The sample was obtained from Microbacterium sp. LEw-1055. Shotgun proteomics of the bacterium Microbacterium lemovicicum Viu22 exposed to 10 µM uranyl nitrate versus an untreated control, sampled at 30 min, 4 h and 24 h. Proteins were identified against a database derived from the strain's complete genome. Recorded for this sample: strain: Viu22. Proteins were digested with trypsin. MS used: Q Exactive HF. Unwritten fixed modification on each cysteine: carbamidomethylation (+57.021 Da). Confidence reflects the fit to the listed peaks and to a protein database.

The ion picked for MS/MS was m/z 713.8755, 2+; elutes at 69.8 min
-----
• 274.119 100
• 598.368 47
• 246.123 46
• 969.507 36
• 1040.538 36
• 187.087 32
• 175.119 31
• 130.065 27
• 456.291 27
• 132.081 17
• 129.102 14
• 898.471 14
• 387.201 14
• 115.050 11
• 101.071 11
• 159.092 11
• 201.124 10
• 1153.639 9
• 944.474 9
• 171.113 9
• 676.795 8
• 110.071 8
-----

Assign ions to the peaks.
y1+ = 175.119, y4+ = 456.291, y6+ = 598.368, y9+ = 898.471, y10+ = 969.507, y11+ = 1040.538, y12+ = 1153.639, b2+ = 274.119, b3+ = 387.201, a2+ = 246.123, imm W = 159.092

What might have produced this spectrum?
SWLAANADAAPALR - 99%

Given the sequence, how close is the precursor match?
The calculated m/z comes out at 713.8755, for an error of 0.0 ppm.

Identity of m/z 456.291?
The signal at m/z 456.291 is annotated y4+: the last 4 residues (PALR), charge 1+.

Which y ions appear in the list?
y1, y4, y6, y9, y10, y11 and y12.

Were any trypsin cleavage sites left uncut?
No, none.